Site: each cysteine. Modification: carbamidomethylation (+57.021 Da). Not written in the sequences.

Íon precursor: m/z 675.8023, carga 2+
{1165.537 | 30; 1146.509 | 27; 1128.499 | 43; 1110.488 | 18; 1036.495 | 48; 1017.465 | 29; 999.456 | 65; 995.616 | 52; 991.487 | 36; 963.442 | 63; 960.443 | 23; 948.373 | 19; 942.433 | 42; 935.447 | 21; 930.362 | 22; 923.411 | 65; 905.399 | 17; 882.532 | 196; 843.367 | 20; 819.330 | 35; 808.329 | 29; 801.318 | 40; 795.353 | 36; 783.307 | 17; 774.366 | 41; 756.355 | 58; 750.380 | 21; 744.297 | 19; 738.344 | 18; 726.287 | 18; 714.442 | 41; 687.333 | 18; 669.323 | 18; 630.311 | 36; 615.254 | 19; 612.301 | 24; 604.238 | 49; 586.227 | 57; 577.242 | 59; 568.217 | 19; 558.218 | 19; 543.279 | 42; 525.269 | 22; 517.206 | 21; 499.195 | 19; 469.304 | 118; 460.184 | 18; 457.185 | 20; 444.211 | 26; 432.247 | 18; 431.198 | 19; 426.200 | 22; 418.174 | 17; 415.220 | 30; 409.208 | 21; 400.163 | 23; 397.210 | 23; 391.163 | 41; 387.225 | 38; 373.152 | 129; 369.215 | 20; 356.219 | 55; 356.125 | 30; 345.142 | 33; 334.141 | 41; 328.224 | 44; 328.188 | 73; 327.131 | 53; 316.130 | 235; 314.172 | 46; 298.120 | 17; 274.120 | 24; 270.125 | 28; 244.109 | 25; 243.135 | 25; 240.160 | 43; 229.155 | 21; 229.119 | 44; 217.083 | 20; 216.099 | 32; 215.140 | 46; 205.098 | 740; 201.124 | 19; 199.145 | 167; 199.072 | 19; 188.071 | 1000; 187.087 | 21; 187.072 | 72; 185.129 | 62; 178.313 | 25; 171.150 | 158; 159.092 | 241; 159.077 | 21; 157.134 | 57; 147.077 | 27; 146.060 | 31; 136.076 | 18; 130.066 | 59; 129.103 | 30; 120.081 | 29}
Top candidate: VVESQSGSWGEW (very high)
Modified residues: none
Molecular formula: C60H83N15O21
Calculated monoisotopic mass: 1349.5888 Da
Intensity explained: 49%
Backbone bonds with an ion: 10 of 11
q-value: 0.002
Protein match: Vitelline membrane outer layer protein 1 homolog (VMO1, Q7Z5L0)
Observed mass: 1349.590 Da
Termini: one end was not made by the enzyme
Order taken from the database: none
Peak labels:
205.098  y1+
159.092  Imm-W
316.130  y2-H2O+
199.145  b2+
171.150  a2+
373.152  y3-H2O+
328.188  b3+
187.072  internal GE
999.456  b10-H2O+
577.242  y4+
756.355  b8-H2O+
327.131  internal ESQ-H2O
229.119  internal VE
1128.499  b11-H2O+
942.433  b9-H2O+
543.279  b5+
774.366  b8+
334.141  y2+
391.163  y3+
387.225  a4+
630.311  b6+
345.142  internal ESQ
216.099  internal SQ
415.220  b4+
1017.465  b10+
808.329  y7+
1146.509  b11+
444.211  internal VESQ
244.109  internal WG
274.120  internal SW
612.301  b6-H2O+
397.210  b4-H2O+
960.443  b9+
525.269  b5-H2O+
159.077  internal GE-CO
187.087  y1-H2O+
217.083  internal ES
199.072  internal ES-H2O
201.124  internal VE-CO
460.184  internal SWGE
669.323  b7-H2O+
687.333  b7+
418.174  internal SGSW

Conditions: Sample: Homo sapiens. Sample details: method: Orbitrap Fusion Lumos, chymotrypsin digest, EThcD. The peptides result from digestion with chymotrypsin. Fragmentation was carried out by HCD.